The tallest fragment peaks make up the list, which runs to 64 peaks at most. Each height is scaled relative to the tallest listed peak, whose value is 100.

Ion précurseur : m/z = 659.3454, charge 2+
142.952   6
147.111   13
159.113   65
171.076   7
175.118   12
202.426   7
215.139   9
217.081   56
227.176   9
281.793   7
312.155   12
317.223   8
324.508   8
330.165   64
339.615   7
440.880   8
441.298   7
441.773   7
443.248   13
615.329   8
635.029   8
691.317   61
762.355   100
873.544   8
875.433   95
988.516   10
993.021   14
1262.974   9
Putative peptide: SELLLAGEC(cam)LGR (confidence 99%)
Modifications: carbamidomethylation on C9
Calculated mass: 1316.6758 Da
Precursor mass error: +0.3 ppm
Protein match: Probable coatomer subunit beta' (copb-2, Q20168)
Residues: 680-691
Fragment ions: y1 at 175.118, y6 at 691.317, y7 at 762.355, y8 at 875.433, y9 at 988.516, b2 at 217.081, b3 at 330.165, b4 at 443.248, b3-18 at 312.155, LL internal at 227.176

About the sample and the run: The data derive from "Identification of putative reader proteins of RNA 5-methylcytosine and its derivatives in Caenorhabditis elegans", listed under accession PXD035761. Biological source: Caenorhabditis elegans. The proteins were cleaved with trypsin. Acquisition instrument: Q Exactive. Fragment m/z values are singly charged equivalents where a charge could be assigned, and as recorded otherwise.